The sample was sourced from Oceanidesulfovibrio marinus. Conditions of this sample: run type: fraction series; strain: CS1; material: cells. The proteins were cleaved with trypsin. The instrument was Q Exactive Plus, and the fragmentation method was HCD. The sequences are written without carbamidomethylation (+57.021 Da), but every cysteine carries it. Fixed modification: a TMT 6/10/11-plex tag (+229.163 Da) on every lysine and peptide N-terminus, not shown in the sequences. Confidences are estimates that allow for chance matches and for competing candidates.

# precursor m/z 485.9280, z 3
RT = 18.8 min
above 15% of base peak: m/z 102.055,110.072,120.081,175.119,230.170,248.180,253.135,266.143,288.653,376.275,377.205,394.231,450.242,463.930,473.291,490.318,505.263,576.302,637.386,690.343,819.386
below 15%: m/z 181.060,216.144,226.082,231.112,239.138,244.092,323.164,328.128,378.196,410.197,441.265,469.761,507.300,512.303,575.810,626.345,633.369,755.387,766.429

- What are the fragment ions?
  376.275 → y(1)+ +K
490.318 → y(2)+ +N
637.386 → y(3)+ +F
766.429 → y(4)+ +E
377.205 → b(1)+ +M(ox)
505.263 → b(2)+ +Q
576.302 → b(3)+ +A
690.343 → b(4)+ +N
819.386 → b(5)+ +E
473.291 → y(2)-NH3+
441.265 → b(2)-CH4SO+
512.303 → b(3)-CH4SO+
626.345 → b(4)-CH4SO+
755.387 → b(5)-CH4SO+
226.082 → NE-H2O internal
244.092 → NE internal
102.055 → E immonium
120.081 → F immonium
230.170 → whole tag

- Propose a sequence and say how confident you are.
  M(ox)QANEFNK
Assignment confidence: 99%

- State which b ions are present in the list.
  b1, b2, b3, b4 and b5.

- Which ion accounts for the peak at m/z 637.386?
  Ion: y(3)+. m/z: 637.386. Corresponds to the last 3 residues (FNK), charge 1+.

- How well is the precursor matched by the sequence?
  The m/z calculates to 485.9271, so the error is +1.9 ppm.